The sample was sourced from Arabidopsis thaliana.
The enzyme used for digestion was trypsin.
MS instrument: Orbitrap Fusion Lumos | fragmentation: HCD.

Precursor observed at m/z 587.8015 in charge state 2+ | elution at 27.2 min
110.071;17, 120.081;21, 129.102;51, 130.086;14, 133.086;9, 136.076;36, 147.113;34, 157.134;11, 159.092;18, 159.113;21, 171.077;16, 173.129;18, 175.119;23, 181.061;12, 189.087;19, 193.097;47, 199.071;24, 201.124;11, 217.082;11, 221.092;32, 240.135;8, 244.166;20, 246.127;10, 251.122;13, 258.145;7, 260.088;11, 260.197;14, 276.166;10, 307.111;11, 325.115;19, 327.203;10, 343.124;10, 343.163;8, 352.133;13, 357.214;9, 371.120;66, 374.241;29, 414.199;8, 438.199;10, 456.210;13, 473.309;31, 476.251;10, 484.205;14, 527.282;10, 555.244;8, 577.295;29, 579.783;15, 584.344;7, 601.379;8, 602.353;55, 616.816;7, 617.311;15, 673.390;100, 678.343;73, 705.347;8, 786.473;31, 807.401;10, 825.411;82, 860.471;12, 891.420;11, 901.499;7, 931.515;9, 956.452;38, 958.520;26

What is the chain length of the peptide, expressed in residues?
Residues: 11.

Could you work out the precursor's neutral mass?
1173.588 Da, calculated as (m/z − 1.00728) × 2.

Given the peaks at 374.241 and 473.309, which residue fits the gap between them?
The gap is 99.068, which matches valine (V), residue mass 99.068.

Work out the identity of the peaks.
  147.113 y1 +K
  260.197 y2 +L
  374.241 y3 +N
  473.309 y4 +V
  602.353 y5 +E
  673.390 y6 +A
  786.473 y7 +L
  901.499 y8 +D
  958.520 y9 +G
  217.082 b2 +ES
  129.102 y1-H2O
  130.086 y1-NH3
  357.214 y3-NH3
  584.344 y5-H2O
  199.071 b2-H2O
  371.120 b4-H2O
  484.205 b5-H2O
  555.244 b6-H2O
  189.087 a2
  260.088 int. SGD
  327.203 int. VNL
  343.163 int. EVN
  414.199 int. AEVN

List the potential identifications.
ESGDLAEVNLK - confident, 99%
Likely also present: GYMFTTTAER [z=2] - y1 175.119, b2 221.092, b3 352.133, y4 476.251, y5 577.295, y6 678.343, y7 825.411, y8 956.452